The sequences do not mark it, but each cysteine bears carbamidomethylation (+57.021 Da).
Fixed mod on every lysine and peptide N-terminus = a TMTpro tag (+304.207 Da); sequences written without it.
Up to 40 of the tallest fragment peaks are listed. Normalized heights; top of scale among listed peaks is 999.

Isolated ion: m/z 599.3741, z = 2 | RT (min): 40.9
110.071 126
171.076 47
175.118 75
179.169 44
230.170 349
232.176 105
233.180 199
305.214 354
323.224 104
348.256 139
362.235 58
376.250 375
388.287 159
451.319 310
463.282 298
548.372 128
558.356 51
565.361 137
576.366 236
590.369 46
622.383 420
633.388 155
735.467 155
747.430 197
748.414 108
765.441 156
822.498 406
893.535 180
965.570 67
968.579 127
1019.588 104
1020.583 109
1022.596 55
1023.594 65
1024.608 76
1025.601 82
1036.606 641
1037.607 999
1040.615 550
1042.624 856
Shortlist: {"ASLGGGK": "45%", "SALGGGK": "25%"}
These differ by one swap of neighbours.
Identified fragments (first sequence): 305.21: tag ion; 348.26: a1; 376.25: b1; 451.32: y1; 463.28: b2; 548.37: a3; 558.36: b3-18; 565.36: y3; 576.37: b3; 590.37: p-18^2; 622.38: y4; 633.39: b4; 735.47: y5; 747.43: b6; 822.50: y6

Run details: The sample analysed here came from Homo sapiens. Digestion: trypsin. Tandem mass spectra were obtained on Orbitrap Exploris 480 by means of HCD fragmentation.